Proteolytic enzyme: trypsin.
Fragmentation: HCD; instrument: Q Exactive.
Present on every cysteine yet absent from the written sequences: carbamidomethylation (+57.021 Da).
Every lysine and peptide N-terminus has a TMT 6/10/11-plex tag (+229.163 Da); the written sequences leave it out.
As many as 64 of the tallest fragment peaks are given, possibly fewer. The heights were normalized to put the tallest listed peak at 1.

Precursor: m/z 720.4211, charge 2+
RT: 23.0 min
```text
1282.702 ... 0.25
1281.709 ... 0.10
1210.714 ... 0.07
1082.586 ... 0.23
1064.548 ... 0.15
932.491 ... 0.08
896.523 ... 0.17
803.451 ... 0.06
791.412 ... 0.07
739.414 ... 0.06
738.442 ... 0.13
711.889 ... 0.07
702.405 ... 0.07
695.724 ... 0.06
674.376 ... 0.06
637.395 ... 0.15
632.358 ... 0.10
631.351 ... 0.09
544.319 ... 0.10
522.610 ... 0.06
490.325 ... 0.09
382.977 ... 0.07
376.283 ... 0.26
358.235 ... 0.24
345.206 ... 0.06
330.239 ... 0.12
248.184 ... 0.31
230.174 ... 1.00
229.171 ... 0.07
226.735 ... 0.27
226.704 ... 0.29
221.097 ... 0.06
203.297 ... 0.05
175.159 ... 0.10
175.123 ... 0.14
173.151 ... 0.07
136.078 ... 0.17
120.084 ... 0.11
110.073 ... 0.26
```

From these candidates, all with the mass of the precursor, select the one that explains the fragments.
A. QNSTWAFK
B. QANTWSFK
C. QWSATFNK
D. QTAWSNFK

C. Matching the b and y ions to the spectrum gives 4 for A, 4 for B, 12 for C and 6 for D.

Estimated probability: 99%
Assignments:
m/z 120.084: Imm-F
m/z 230.174: cleaved tag
m/z 330.239: a1+
m/z 358.235: b1+
m/z 376.283: y1+
m/z 490.325: y2+
m/z 544.319: b2+
m/z 631.351: b3+
m/z 637.395: y3+
m/z 702.405: b4+
m/z 711.889: p-NH3++
m/z 738.442: y4+
m/z 803.451: b5+
m/z 896.523: y6+
m/z 932.491: b6-H2O+
m/z 1064.548: b7+
m/z 1082.586: y7+